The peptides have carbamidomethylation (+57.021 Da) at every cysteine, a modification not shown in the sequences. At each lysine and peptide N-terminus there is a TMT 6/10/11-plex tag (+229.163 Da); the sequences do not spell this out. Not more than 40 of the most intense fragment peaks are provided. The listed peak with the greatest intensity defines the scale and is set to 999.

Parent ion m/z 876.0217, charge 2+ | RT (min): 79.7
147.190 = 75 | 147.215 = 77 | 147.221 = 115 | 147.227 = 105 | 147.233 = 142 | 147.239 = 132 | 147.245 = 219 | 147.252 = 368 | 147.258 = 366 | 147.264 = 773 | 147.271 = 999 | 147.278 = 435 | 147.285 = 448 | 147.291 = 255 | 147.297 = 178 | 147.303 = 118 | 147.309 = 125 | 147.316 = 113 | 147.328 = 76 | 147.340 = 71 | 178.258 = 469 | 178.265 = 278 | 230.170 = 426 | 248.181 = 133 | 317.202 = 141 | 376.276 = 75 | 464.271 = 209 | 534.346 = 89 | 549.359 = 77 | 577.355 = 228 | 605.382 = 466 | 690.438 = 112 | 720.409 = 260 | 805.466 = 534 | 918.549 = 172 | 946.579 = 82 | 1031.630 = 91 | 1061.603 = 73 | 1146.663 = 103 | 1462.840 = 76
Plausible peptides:
* SFLLDLLN(deam)ATGK (0.99)
Modified residues: deamidation on N8; Molecular formula: C75[13C]8H137N15[15N]2O23; Precursor error: +0.4 ppm; Cleavages seen: 10 of 11; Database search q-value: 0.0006; Observed mass: 1750.029 Da; Order taken from the database: T10-G11
Fragment ions: 805.466 = b5 | 605.382 = y4 | 230.170 = whole tag | 720.409 = y5 | 577.355 = b3 | 464.271 = b2 | 918.549 = b6 | 317.202 = b1 | 690.438 = b4 | 1146.663 = b8 | 1031.630 = b7 | 534.346 = y3 | 946.579 = y7 | 549.359 = a3 | 376.276 = y1 | 1061.603 = y8

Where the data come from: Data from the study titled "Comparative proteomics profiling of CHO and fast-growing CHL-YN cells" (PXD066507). The material is from Cricetulus griseus. Peptides were produced with trypsin as the protease. The measurements used Orbitrap Fusion Lumos as the mass spectrometer and HCD for fragmentation.